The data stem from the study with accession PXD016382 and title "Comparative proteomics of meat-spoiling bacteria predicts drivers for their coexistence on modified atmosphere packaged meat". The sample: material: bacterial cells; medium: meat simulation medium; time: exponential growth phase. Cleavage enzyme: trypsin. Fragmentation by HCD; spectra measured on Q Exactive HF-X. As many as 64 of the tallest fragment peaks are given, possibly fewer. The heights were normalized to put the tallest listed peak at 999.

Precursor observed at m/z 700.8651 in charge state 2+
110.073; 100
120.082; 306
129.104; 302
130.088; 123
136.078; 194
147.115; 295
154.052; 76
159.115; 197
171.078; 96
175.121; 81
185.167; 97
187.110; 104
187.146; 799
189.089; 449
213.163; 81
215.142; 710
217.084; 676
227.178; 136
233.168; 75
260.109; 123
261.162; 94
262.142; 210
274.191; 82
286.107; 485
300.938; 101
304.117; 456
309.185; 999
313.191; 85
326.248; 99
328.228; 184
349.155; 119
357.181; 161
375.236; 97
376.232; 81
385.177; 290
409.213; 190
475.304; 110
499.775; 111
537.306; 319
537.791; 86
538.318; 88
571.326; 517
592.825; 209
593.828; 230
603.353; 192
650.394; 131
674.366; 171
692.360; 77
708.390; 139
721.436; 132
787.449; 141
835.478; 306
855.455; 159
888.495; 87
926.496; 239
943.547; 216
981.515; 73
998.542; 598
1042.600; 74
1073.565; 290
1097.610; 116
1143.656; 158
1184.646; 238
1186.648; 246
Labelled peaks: y1 +K = 147.12; y2 +D = 262.14; y3 +F = 409.21; y4 +K = 537.31; y5 +I = 650.39; y6 +A = 721.44; y7 +N = 835.48; y8 +Y = 998.54; y8^2 = 499.78; y9 +V = 1097.61; y10 +S = 1184.65; y10^2 = 592.83; b2 +SE = 217.08; b3 +S = 304.12; y1-H2O = 129.10; y1-NH3 = 130.09; y8-NH3 = 981.52; b3-H2O = 286.11; b4-H2O = 385.18; a2 = 189.09; int SV-CO = 159.12; int SV = 187.11; int YNA = 349.16; imm. F = 120.08; imm. Y = 136.08
Interpretation: SESVYNAIKFDK
Conf.: 99%
Modified residues: none; Molecular formula: C63H97N15O21; Calculated monoisotopic mass: 1399.6983 Da; Matched intensity: 47%; Cleavages seen: 10 of 11; Protein match: Aldehyde-alcohol dehydrogenase (adhE, A0AB35G039); Position in protein: 94-105; Neutral mass: 1399.716 Da; Termini: one end was not made by the enzyme